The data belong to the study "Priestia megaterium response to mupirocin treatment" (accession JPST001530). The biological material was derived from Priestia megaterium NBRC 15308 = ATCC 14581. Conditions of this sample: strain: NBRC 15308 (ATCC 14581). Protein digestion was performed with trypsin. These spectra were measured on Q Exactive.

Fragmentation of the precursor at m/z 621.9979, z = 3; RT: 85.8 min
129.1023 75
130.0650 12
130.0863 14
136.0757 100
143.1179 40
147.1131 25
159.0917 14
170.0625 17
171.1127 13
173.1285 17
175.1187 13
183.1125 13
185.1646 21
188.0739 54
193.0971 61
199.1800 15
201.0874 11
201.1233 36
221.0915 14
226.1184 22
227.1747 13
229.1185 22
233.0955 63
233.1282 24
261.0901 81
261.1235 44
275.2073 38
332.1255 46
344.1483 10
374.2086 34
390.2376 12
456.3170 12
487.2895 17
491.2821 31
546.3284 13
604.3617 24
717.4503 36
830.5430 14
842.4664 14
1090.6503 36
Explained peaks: y1 +K 147.1131 | y2 +K 275.2073 | y3 +D 390.2376 | y4 +T 491.2821 | y5 +I 604.3617 | y6 +L 717.4503 | y7 +I 830.5430 | y9 +PY 1090.6503 | b2 +ME 261.0901 | b3 +A 332.1255 | y1-H2O 129.1023 | y1-NH3 130.0863 | a2 233.0955 | AV-CO internal 143.1179 | AV internal 171.1127 | IL-CO internal 199.1800 | EA internal 201.0874 | LD-CO internal 201.1233 | IL internal 227.1747 | LD internal 229.1185 | PY-CO internal 233.1282 | PY internal 261.1235 | PYI internal 374.2086 | PYIL internal 487.2895 | Y immonium 136.0757
Rank 1: MEAVLDDPYILITDKK
Estimated confidence: 0.99
Molecular formula: C84H138N18O27S; Monoisotopic mass: 1862.9700 Da; Mass error: +1.0 ppm; Matched intensity: 74%; Backbone bonds with an ion: 10 of 15; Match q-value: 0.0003; Protein match: Chaperonin GroEL (groL, A0A0B6APH8); Order not shown by the fragments: M1-E2, V4-D7, P8-Y9